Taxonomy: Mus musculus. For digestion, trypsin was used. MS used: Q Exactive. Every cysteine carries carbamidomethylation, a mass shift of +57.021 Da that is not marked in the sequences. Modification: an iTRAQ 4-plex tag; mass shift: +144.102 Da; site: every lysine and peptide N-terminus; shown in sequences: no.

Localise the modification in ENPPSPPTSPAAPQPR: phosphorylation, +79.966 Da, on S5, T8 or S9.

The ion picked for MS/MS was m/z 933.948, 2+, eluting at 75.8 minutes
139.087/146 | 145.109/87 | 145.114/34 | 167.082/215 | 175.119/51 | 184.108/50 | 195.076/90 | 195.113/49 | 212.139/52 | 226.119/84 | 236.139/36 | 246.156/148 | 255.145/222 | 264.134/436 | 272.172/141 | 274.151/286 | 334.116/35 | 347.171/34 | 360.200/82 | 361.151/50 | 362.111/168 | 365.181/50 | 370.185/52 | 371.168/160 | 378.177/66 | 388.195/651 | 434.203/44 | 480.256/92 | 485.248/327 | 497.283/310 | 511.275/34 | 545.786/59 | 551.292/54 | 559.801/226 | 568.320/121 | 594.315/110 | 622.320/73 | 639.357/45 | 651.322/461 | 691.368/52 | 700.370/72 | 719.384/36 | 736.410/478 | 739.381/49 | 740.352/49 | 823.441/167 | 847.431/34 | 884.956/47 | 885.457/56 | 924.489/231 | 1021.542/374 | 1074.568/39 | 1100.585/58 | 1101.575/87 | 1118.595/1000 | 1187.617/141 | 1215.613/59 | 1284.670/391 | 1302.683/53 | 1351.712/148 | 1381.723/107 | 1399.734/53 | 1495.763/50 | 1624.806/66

It sits on S5: ENPPS(+79.97)PPTSPAAPQPR. The modification must be on S5, not on T8, to fit y9 at 924.489, y10 at 1021.542 and y11 at 1118.595. Compatible with y9 at 924.489, y10 at 1021.542 and y11 at 1118.595: S5. Not compatible: S9.

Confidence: 99%
Peak annotations: 175.119 is y1, 272.172 is y2, 497.283 is y4, 568.320 is y5, 639.357 is y6, 736.410 is y7, 823.441 is y8, 924.489 is y9, 1021.542 is y10, 511.275 is y10^2, 1118.595 is y11, 559.801 is y11^2, 740.352 is y14^2, 274.151 is b1, 388.195 is b2, 485.248 is b3, 255.145 is y2-17, 480.256 is y4-17, 551.292 is y5-17, 719.384 is y7-17, 1100.585 is y11-18, 1101.575 is y11-17, 1187.617 is y12-98, 594.315 is y12-98^2, 1284.670 is y13-98, 1381.723 is y14-98, 691.368 is y14-98^2, 1495.763 is y15-98, 370.185 is b2-18, 371.168 is b2-17, 651.322 is b5-98, 246.156 is a1, 360.200 is a2, 884.956 is precursor-98^2, 195.113 is PP internal, 226.119 is PQ internal, 362.111 is PPS(+79.97) internal, 145.109 is tag ion, 885.457 is precursor-98^2 M+1